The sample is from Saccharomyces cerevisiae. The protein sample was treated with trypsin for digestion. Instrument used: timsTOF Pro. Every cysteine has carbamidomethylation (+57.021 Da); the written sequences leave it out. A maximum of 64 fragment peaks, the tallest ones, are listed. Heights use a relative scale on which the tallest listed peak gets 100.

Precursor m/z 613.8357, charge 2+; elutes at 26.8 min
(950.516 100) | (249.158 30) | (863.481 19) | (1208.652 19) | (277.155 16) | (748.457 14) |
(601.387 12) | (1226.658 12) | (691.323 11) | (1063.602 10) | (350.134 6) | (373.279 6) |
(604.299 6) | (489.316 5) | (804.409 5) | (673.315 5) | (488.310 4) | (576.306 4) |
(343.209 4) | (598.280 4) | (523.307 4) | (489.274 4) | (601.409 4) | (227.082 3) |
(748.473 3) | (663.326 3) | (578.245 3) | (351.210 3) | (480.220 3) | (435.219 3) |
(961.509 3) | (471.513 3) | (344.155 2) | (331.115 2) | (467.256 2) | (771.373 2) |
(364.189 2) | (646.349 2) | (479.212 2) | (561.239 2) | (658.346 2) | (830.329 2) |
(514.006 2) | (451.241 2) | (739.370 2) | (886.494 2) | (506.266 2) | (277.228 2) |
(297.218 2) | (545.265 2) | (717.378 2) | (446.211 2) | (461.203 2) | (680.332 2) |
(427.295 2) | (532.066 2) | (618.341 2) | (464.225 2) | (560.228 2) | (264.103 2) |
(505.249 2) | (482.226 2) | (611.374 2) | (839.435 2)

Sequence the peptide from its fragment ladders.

Taking the precursor at m/z 613.8357 with its charge of 2+, we get a neutral mass of 1225.657 Da.

y ions read from the C-terminal end; the starting point is water plus a proton (19.018):
y 373.279: +354.261 = a gap that this step does not resolve
y 488.310: +115.031 = D
y 601.387: +113.077 = L/I
y 748.457: +147.070 = F
y 863.481: +115.024 = D
y 950.516: +87.035 = S
y 1063.602: +113.086 = L/I
Whole peptide (MH+) minus the last y ion: 163.06 = Y

b ladder, starting at 1.007 for a proton, read from the N-terminus:
b2 277.155: +276.148 = perhaps L/I + Y (order unknown)
b3 364.189: +87.034 = S
b4 479.212: +115.023 = D
b6 739.370: +260.158 = perhaps F + L/I (order unknown)

Partial sequence: YLSDFLD{354.261}. Read L as L or I.

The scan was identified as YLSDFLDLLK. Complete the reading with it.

354.261 = LLK (calculated 354.263)
Total: 1225.659 Da calculated, 1225.657 Da from the precursor.

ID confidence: 99%
Labelled peaks:
249.16	a2
277.16	b2
350.13	int. SDF
364.19	b3
373.28	y3
461.20	b4-H2O
467.26	y8-NH3++
479.21	b4
488.31	y4
523.31	y9-H2O++
601.39	y5
739.37	b6
748.46	y6
863.48	y7
950.52	y8
1063.60	y9
1226.66	p